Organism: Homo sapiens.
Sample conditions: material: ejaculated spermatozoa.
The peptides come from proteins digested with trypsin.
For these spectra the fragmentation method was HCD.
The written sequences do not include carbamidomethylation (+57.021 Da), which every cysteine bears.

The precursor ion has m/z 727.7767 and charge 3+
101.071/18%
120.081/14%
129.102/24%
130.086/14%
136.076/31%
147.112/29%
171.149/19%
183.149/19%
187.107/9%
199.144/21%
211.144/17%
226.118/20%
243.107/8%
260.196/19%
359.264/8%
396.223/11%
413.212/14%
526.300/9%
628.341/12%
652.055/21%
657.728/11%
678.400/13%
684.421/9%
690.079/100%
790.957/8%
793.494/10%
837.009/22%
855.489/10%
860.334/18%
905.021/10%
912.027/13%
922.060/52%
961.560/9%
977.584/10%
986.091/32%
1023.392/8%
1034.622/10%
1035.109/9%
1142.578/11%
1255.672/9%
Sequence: LPQGLSFAKRLQQLIEVLK - 0.99
Mods: none | Formula: C101H173N27O26 | Theoretical neutral mass: 2180.3045 Da | Error: +1.7 ppm | Share of listed intensity explained: 66% | Bonds covered: 10 of 18 | Species: Homo sapiens | Neutral mass: 2180.308 Da | Stretches of unproven order: F7-L14, I15-E16
Peak annotations: 101.071 -> Imm-Q; 120.081 -> Imm-F; 129.102 -> y1-H2O; 130.086 -> y1-NH3; 147.112 -> y1; 183.149 -> a2; 211.144 -> b2; 226.118 -> int PQ; 260.196 -> y2; 359.264 -> y3; 396.223 -> b4; 657.728 -> y17+++; 690.079 -> y18+++; 790.957 -> b14++; 793.494 -> y13++; 837.009 -> y14++; 912.027 -> b16++; 922.060 -> y16++; 961.560 -> b17++; 977.584 -> y17-NH3++; 986.091 -> y17++; 1034.622 -> y18++